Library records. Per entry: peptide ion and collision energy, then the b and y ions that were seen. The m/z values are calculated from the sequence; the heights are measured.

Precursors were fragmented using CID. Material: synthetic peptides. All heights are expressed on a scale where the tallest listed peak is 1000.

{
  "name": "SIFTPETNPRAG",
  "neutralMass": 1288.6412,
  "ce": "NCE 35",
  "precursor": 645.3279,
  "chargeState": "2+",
  "msms": [[201.123, 30, "b2"], [303.178, 50, "y3"], [348.192, 100, "b3"], [400.230, 170, "y4"], [421.212, 330, "y8++"], [449.239, 330, "b4"], [471.736, 130, "y9++"], [514.273, 70, "y5"], [545.270, 400, "y10++"], [546.292, 140, "b5"], [572.293, 70, "b10++"], [607.812, 380, "b11++"], [615.321, 110, "y6"], [675.335, 20, "b6"], [744.363, 20, "y7"], [776.383, 40, "b7"], [841.416, 1000, "y8"], [890.425, 80, "b8"], [942.464, 220, "y9"], [987.478, 30, "b9"], [1089.532, 90, "y10"]]
}

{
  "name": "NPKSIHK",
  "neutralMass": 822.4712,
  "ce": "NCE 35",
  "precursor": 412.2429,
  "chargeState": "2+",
  "msms": [[147.113, 320, "y1"], [212.103, 120, "b2"], [242.648, 50, "y4++"], [270.661, 20, "b5++"], [284.172, 160, "y2"], [306.695, 700, "y5++"], [339.190, 180, "b6++"], [340.198, 250, "b3"], [355.221, 1000, "y6++"], [397.256, 210, "y3"], [427.230, 50, "b4"], [484.288, 470, "y4"], [540.314, 80, "b5"], [612.383, 250, "y5"], [677.373, 950, "b6"], [709.436, 70, "y6"]]
}

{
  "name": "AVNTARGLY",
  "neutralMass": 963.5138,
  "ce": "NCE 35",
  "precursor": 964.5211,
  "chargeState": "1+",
  "msms": [[285.156, 30, "b3"], [352.187, 20, "y3"], [386.203, 80, "b4"], [457.241, 100, "b5"], [508.288, 170, "y4"], [579.325, 300, "y5"], [613.342, 950, "b6"], [670.363, 260, "b7"], [680.373, 170, "y6"], [783.447, 1000, "b8"], [794.416, 100, "y7"], [893.484, 30, "y8"]]
}